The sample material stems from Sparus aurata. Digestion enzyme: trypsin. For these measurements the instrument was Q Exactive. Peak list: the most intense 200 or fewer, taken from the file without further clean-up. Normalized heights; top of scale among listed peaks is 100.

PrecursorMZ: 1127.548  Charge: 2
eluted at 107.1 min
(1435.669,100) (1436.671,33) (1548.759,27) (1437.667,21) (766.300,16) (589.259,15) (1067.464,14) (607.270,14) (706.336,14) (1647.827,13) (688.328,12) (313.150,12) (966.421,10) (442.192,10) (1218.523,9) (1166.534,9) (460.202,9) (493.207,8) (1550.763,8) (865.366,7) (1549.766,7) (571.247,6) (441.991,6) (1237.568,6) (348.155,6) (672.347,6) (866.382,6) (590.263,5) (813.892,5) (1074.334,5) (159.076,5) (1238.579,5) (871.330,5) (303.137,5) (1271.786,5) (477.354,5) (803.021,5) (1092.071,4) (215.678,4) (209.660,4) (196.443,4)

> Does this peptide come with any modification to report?
Yes. What should be reported: carbamidomethylation on C19.

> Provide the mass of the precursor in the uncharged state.
The calculation (m/z − 1.00728) × 2 returns 2253.081 Da.

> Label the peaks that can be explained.
y4 at 493.207, y7 +GSE at 766.300, y8 +V at 865.366, y9 +T at 966.421, y10 +T at 1067.464, y11 +V at 1166.534, y12 +A at 1237.568, y14 +PT at 1435.669, y15 +L at 1548.759, y16 +V at 1647.827, b2 +SA at 159.076, b5 +TAE at 460.202, b6 +F at 607.270, b7 +V at 706.336, b4-H2O at 313.150, b5-H2O at 442.192, b6-H2O at 589.259, b7-H2O at 688.328, internal AEF at 348.155, b6-H2O isotope at 590.263, y12 isotope at 1238.579, y14 isotope at 1436.671, y14 2nd isotope at 1437.667, y15 isotope at 1549.766, y15 2nd isotope at 1550.763

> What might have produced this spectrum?
  SATAEFVLPTAVTTVGSEC(+57.02)DAK (high)